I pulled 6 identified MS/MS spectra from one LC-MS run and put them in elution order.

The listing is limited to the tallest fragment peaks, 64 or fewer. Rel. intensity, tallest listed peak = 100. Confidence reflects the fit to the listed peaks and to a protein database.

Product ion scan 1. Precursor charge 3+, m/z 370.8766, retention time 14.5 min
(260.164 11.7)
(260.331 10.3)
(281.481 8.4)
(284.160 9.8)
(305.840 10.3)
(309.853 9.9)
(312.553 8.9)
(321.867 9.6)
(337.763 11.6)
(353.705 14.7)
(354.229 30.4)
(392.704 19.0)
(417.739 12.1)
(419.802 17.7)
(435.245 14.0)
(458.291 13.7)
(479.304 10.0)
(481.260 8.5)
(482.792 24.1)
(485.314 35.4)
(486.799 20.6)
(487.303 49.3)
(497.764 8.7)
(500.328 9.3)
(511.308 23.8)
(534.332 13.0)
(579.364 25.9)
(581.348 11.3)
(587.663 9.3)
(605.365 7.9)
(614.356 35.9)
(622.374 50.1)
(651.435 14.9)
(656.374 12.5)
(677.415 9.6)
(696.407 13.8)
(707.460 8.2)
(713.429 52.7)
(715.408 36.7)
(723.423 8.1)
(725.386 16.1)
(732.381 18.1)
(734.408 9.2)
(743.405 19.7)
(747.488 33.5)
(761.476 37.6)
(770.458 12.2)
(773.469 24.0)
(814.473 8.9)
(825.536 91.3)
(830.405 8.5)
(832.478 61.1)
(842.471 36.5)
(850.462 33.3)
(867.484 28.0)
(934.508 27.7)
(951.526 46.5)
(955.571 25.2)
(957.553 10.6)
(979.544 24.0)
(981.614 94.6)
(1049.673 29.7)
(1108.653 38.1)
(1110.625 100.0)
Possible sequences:
  LYQTFVVQL, probable
Labelled peaks:
(260.164 11.7) y2
(260.331 10.3) n/a
(281.481 8.4) n/a
(284.160 9.8) n/a
(305.840 10.3) n/a
(309.853 9.9) n/a
(312.553 8.9) n/a
(321.867 9.6) n/a
(337.763 11.6) n/a
(353.705 14.7) n/a
(354.229 30.4) n/a
(392.704 19.0) n/a
(417.739 12.1) n/a
(419.802 17.7) n/a
(435.245 14.0) n/a
(458.291 13.7) y4
(479.304 10.0) n/a
(481.260 8.5) n/a
(482.792 24.1) n/a
(485.314 35.4) n/a
(486.799 20.6) n/a
(487.303 49.3) n/a
(497.764 8.7) n/a
(500.328 9.3) n/a
(511.308 23.8) n/a
(534.332 13.0) n/a
(579.364 25.9) n/a
(581.348 11.3) n/a
(587.663 9.3) n/a
(605.365 7.9) y5
(614.356 35.9) n/a
(622.374 50.1) n/a
(651.435 14.9) n/a
(656.374 12.5) n/a
(677.415 9.6) n/a
(696.407 13.8) n/a
(707.460 8.2) n/a
(713.429 52.7) n/a
(715.408 36.7) n/a
(723.423 8.1) n/a
(725.386 16.1) n/a
(732.381 18.1) n/a
(734.408 9.2) b6-H2O
(743.405 19.7) n/a
(747.488 33.5) n/a
(761.476 37.6) n/a
(770.458 12.2) n/a
(773.469 24.0) n/a
(814.473 8.9) n/a
(825.536 91.3) n/a
(830.405 8.5) n/a
(832.478 61.1) n/a
(842.471 36.5) n/a
(850.462 33.3) n/a
(867.484 28.0) n/a
(934.508 27.7) n/a
(951.526 46.5) a8
(955.571 25.2) n/a
(957.553 10.6) n/a
(979.544 24.0) b8
(981.614 94.6) n/a
(1049.673 29.7) n/a
(1108.653 38.1) n/a
(1110.625 100.0) parent

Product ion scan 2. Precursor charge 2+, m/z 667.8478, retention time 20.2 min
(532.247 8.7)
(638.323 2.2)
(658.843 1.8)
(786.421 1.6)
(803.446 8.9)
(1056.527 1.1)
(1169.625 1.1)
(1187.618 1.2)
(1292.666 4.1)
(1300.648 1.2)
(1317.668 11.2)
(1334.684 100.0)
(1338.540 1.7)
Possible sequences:
  RPYDPRRDLF, probable
Labelled peaks:
(532.247 8.7) b4
(638.323 2.2) n/a
(658.843 1.8) parent-H2O++
(786.421 1.6) y6-NH3
(803.446 8.9) y6
(1056.527 1.1) b8
(1169.625 1.1) b9
(1187.618 1.2) n/a
(1292.666 4.1) n/a
(1300.648 1.2) n/a
(1317.668 11.2) n/a
(1334.684 100.0) parent
(1338.540 1.7) n/a

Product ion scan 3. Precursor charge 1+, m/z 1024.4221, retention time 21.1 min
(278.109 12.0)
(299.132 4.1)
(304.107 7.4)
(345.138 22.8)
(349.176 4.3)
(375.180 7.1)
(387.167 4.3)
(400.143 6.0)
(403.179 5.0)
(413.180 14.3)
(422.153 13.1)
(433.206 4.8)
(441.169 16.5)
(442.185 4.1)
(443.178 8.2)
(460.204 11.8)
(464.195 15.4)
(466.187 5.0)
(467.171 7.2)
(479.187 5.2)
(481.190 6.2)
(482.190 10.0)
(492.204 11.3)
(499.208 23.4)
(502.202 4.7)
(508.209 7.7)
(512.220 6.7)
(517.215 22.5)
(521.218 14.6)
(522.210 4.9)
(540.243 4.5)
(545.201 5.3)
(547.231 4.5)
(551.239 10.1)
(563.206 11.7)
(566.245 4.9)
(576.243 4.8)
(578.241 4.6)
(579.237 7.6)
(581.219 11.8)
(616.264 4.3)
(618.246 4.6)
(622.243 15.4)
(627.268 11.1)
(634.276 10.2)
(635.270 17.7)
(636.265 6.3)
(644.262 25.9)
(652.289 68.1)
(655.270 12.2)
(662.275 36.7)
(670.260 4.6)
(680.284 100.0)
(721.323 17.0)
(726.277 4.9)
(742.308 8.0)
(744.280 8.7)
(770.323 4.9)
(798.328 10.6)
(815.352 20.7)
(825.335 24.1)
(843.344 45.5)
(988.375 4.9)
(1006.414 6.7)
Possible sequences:
  TSDVGGYYY, secure
Labelled peaks:
(278.109 12.0) internal GGY
(299.132 4.1) n/a
(304.107 7.4) b3
(345.138 22.8) y2
(349.176 4.3) n/a
(375.180 7.1) a4
(387.167 4.3) n/a
(400.143 6.0) n/a
(403.179 5.0) b4
(413.180 14.3) n/a
(422.153 13.1) n/a
(433.206 4.8) n/a
(441.169 16.5) internal GGYY
(442.185 4.1) b5-H2O
(443.178 8.2) n/a
(460.204 11.8) b5
(464.195 15.4) n/a
(466.187 5.0) n/a
(467.171 7.2) n/a
(479.187 5.2) n/a
(481.190 6.2) n/a
(482.190 10.0) n/a
(492.204 11.3) n/a
(499.208 23.4) b6-H2O
(502.202 4.7) n/a
(508.209 7.7) y3
(512.220 6.7) n/a
(517.215 22.5) b6
(521.218 14.6) n/a
(522.210 4.9) n/a
(540.243 4.5) n/a
(545.201 5.3) n/a
(547.231 4.5) n/a
(551.239 10.1) n/a
(563.206 11.7) n/a
(566.245 4.9) n/a
(576.243 4.8) n/a
(578.241 4.6) n/a
(579.237 7.6) n/a
(581.219 11.8) n/a
(616.264 4.3) n/a
(618.246 4.6) n/a
(622.243 15.4) y5
(627.268 11.1) n/a
(634.276 10.2) n/a
(635.270 17.7) n/a
(636.265 6.3) n/a
(644.262 25.9) n/a
(652.289 68.1) a7
(655.270 12.2) n/a
(662.275 36.7) b7-H2O
(670.260 4.6) n/a
(680.284 100.0) b7
(721.323 17.0) y6
(726.277 4.9) n/a
(742.308 8.0) n/a
(744.280 8.7) n/a
(770.323 4.9) n/a
(798.328 10.6) n/a
(815.352 20.7) a8
(825.335 24.1) b8-H2O
(843.344 45.5) b8
(988.375 4.9) n/a
(1006.414 6.7) parent-H2O

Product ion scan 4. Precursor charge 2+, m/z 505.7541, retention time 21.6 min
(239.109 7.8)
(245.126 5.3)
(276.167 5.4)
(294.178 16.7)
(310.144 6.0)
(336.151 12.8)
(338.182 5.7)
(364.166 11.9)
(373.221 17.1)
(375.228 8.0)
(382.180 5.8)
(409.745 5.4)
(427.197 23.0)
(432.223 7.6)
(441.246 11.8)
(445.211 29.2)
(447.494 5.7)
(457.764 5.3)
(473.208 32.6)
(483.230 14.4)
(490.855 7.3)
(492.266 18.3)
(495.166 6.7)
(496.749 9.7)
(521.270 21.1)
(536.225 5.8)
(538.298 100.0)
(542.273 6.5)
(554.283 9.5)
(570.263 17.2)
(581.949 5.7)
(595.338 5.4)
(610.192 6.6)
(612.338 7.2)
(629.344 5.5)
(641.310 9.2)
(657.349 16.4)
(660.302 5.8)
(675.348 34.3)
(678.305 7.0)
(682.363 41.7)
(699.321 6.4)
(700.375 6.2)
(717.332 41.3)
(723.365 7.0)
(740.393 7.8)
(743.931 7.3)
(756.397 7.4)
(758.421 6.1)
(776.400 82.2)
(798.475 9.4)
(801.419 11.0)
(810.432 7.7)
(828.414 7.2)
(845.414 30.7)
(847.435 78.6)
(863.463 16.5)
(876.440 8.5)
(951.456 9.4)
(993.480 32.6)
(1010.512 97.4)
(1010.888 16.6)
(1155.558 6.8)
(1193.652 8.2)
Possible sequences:
  YATHPFKF, secure
Labelled peaks:
(239.109 7.8) internal TH
(245.126 5.3) internal PF
(276.167 5.4) y2-H2O
(294.178 16.7) y2
(310.144 6.0) internal ATH
(336.151 12.8) b3
(338.182 5.7) y5++
(364.166 11.9) n/a
(373.221 17.1) internal PFK
(375.228 8.0) n/a
(382.180 5.8) internal HPF
(409.745 5.4) n/a
(427.197 23.0) n/a
(432.223 7.6) n/a
(441.246 11.8) y3
(445.211 29.2) a4
(447.494 5.7) n/a
(457.764 5.3) n/a
(473.208 32.6) b4
(483.230 14.4) internal THPF
(490.855 7.3) n/a
(492.266 18.3) n/a
(495.166 6.7) n/a
(496.749 9.7) parent-H2O++
(521.270 21.1) y4-NH3
(536.225 5.8) n/a
(538.298 100.0) y4
(542.273 6.5) a5
(554.283 9.5) n/a
(570.263 17.2) b5
(581.949 5.7) n/a
(595.338 5.4) n/a
(610.192 6.6) n/a
(612.338 7.2) n/a
(629.344 5.5) n/a
(641.310 9.2) n/a
(657.349 16.4) n/a
(660.302 5.8) n/a
(675.348 34.3) y5
(678.305 7.0) n/a
(682.363 41.7) n/a
(699.321 6.4) b6-H2O
(700.375 6.2) n/a
(717.332 41.3) b6
(723.365 7.0) n/a
(740.393 7.8) n/a
(743.931 7.3) n/a
(756.397 7.4) n/a
(758.421 6.1) n/a
(776.400 82.2) y6
(798.475 9.4) n/a
(801.419 11.0) n/a
(810.432 7.7) n/a
(828.414 7.2) n/a
(845.414 30.7) b7
(847.435 78.6) y7
(863.463 16.5) n/a
(876.440 8.5) n/a
(951.456 9.4) n/a
(993.480 32.6) n/a
(1010.512 97.4) parent
(1010.888 16.6) n/a
(1155.558 6.8) n/a
(1193.652 8.2) n/a

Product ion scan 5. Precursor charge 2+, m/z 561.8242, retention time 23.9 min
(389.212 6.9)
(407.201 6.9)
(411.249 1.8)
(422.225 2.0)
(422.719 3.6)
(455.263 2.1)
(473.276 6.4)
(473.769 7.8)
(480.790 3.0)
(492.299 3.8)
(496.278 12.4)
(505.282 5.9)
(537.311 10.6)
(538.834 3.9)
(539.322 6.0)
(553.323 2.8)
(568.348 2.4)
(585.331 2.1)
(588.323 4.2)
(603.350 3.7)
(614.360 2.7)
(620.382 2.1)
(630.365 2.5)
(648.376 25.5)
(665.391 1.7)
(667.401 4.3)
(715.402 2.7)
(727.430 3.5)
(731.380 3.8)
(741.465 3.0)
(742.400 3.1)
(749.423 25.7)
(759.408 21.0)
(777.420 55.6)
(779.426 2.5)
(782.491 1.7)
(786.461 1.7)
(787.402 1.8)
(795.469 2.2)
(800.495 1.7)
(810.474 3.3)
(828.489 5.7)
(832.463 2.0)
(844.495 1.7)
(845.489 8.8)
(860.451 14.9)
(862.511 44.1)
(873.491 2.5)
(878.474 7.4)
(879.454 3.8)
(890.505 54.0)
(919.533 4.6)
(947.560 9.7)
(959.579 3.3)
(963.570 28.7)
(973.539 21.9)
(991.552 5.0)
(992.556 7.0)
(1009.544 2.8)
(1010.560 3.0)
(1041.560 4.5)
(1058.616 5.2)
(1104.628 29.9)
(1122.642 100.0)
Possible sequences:
  YSRLKELTL, secure
Labelled peaks:
(389.212 6.9) b6++
(407.201 6.9) b3
(411.249 1.8) n/a
(422.225 2.0) n/a
(422.719 3.6) n/a
(455.263 2.1) n/a
(473.276 6.4) n/a
(473.769 7.8) n/a
(480.790 3.0) n/a
(492.299 3.8) n/a
(496.278 12.4) b8++
(505.282 5.9) n/a
(537.311 10.6) n/a
(538.834 3.9) n/a
(539.322 6.0) n/a
(553.323 2.8) n/a
(568.348 2.4) n/a
(585.331 2.1) n/a
(588.323 4.2) n/a
(603.350 3.7) n/a
(614.360 2.7) n/a
(620.382 2.1) a5
(630.365 2.5) b5-H2O
(648.376 25.5) b5
(665.391 1.7) n/a
(667.401 4.3) n/a
(715.402 2.7) n/a
(727.430 3.5) n/a
(731.380 3.8) n/a
(741.465 3.0) n/a
(742.400 3.1) n/a
(749.423 25.7) a6
(759.408 21.0) b6-H2O
(777.420 55.6) b6
(779.426 2.5) n/a
(782.491 1.7) n/a
(786.461 1.7) n/a
(787.402 1.8) n/a
(795.469 2.2) n/a
(800.495 1.7) n/a
(810.474 3.3) n/a
(828.489 5.7) n/a
(832.463 2.0) n/a
(844.495 1.7) n/a
(845.489 8.8) n/a
(860.451 14.9) n/a
(862.511 44.1) a7
(873.491 2.5) n/a
(878.474 7.4) n/a
(879.454 3.8) n/a
(890.505 54.0) b7
(919.533 4.6) n/a
(947.560 9.7) n/a
(959.579 3.3) y8
(963.570 28.7) n/a
(973.539 21.9) b8-H2O
(991.552 5.0) b8
(992.556 7.0) n/a
(1009.544 2.8) n/a
(1010.560 3.0) n/a
(1041.560 4.5) n/a
(1058.616 5.2) n/a
(1104.628 29.9) n/a
(1122.642 100.0) parent

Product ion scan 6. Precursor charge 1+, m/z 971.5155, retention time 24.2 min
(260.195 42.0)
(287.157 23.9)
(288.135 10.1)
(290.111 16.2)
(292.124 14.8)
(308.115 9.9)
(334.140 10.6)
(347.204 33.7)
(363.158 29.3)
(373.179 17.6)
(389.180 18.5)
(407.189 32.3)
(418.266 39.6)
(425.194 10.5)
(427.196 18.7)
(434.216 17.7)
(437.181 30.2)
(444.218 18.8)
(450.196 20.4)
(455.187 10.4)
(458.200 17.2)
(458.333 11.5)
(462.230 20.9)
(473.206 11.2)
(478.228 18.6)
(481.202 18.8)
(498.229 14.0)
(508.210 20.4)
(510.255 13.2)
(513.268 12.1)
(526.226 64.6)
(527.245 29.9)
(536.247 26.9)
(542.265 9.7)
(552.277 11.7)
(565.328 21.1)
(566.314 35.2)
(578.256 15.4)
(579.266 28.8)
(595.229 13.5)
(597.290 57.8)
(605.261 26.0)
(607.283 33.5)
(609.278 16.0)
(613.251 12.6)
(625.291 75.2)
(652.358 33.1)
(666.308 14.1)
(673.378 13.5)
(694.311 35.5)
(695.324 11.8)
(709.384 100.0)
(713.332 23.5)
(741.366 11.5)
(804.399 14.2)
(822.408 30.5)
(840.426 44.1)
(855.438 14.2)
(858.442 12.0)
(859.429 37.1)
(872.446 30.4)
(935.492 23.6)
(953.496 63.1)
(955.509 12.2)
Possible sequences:
  VYGSFASKL, secure
Labelled peaks:
(260.195 42.0) y2
(287.157 23.9) n/a
(288.135 10.1) n/a
(290.111 16.2) n/a
(292.124 14.8) internal GSF
(308.115 9.9) n/a
(334.140 10.6) n/a
(347.204 33.7) n/a
(363.158 29.3) internal GSFA
(373.179 17.6) n/a
(389.180 18.5) b4-H2O
(407.189 32.3) b4
(418.266 39.6) y4
(425.194 10.5) n/a
(427.196 18.7) n/a
(434.216 17.7) n/a
(437.181 30.2) n/a
(444.218 18.8) n/a
(450.196 20.4) n/a
(455.187 10.4) internal YGSF
(458.200 17.2) n/a
(458.333 11.5) n/a
(462.230 20.9) n/a
(473.206 11.2) n/a
(478.228 18.6) n/a
(481.202 18.8) n/a
(498.229 14.0) n/a
(508.210 20.4) n/a
(510.255 13.2) n/a
(513.268 12.1) n/a
(526.226 64.6) n/a
(527.245 29.9) n/a
(536.247 26.9) b5-H2O
(542.265 9.7) n/a
(552.277 11.7) n/a
(565.328 21.1) y5
(566.314 35.2) n/a
(578.256 15.4) n/a
(579.266 28.8) n/a
(595.229 13.5) n/a
(597.290 57.8) a6
(605.261 26.0) n/a
(607.283 33.5) b6-H2O
(609.278 16.0) n/a
(613.251 12.6) n/a
(625.291 75.2) b6
(652.358 33.1) y6
(666.308 14.1) n/a
(673.378 13.5) n/a
(694.311 35.5) b7-H2O
(695.324 11.8) b7-H2O isotope
(709.384 100.0) y7
(713.332 23.5) n/a
(741.366 11.5) n/a
(804.399 14.2) n/a
(822.408 30.5) b8-H2O
(840.426 44.1) b8
(855.438 14.2) y8-NH3
(858.442 12.0) n/a
(859.429 37.1) n/a
(872.446 30.4) y8
(935.492 23.6) n/a
(953.496 63.1) parent-H2O
(955.509 12.2) n/a

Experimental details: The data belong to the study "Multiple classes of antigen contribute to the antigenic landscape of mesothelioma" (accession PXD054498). Sample from Homo sapiens. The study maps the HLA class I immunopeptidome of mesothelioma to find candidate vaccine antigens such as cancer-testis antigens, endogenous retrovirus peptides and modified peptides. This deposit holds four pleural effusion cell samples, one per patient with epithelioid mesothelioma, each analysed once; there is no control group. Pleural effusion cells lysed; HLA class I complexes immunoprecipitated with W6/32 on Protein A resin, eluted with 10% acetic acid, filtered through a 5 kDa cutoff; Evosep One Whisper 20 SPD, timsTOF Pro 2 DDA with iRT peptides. The sample: material: pleural effusion cells; clinical group: epithelioid malignant pleural mesothelioma; extract: HLA class I peptides (W6/32 immunoprecipitation). Measurement was carried out with no protease digestion. Spectrometer: Bruker Daltonics timsTOF series.